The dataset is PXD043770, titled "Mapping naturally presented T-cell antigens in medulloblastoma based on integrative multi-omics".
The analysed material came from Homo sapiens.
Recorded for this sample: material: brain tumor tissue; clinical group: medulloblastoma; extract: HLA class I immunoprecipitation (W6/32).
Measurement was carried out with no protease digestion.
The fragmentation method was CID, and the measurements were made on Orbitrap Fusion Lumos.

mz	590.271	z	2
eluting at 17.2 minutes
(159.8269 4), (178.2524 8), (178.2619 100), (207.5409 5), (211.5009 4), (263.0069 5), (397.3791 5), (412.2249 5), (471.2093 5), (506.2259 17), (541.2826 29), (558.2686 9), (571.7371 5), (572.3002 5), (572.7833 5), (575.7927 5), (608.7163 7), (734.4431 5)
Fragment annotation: none made
Rank 1: unassigned
Precursor neutral mass: 1178.527 Da